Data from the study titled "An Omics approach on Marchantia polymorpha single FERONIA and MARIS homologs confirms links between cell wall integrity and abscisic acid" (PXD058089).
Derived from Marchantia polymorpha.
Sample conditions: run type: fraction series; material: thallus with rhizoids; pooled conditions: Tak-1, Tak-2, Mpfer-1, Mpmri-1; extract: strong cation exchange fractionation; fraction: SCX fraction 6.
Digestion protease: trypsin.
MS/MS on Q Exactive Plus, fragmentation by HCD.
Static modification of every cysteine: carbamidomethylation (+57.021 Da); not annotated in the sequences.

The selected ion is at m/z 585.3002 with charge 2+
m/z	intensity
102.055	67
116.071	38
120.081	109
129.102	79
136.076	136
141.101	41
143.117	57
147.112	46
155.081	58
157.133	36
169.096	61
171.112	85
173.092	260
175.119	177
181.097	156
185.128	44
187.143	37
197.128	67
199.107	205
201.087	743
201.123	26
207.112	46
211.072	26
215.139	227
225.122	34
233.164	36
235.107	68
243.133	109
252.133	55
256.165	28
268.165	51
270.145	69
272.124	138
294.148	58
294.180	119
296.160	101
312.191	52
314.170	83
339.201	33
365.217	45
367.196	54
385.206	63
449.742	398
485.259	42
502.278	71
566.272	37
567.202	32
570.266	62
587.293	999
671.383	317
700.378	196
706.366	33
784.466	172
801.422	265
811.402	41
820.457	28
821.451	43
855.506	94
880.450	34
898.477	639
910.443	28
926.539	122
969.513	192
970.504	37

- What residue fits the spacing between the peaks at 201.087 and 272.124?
  The distance between the peaks is 71.037, which fits the residue mass of alanine (A), 71.037.

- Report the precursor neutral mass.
  Mass (neutral) 1168.586 Da, computed as (m/z − 1.00728) × 2.

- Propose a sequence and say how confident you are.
  AEAPTIPWER (prob. 99%)

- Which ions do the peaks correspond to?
  102.055 (E immonium), 141.101 (internal-AP-CO), 169.096 (internal-AP), 171.112 (internal-PT-CO), 173.092 (a2), 175.119 (y1), 181.097 (internal-PT-H2O), 187.143 (internal-TI-CO), 197.128 (internal-TI-H2O), 199.107 (internal-PT), 201.087 (b2), 215.139 (internal-TI), 252.133 (internal-APT-H2O), 270.145 (internal-APT), 272.124 (b3), 294.180 (internal-PTI-H2O), 312.191 (internal-PTI), 449.742 (y7^2+), 485.259 (y8^2+), 570.266 (y4-NH3), 587.293 (y4), 700.378 (y5), 801.422 (y6), 898.477 (y7), 969.513 (y8)
Another precursor seems to contribute: ELAALSPAQLR (2+), giving 243.133 (b2), 314.170 (b3), 385.206 (b4), 671.383 (y6), 784.466 (y7), 855.506 (y8), 926.539 (y9)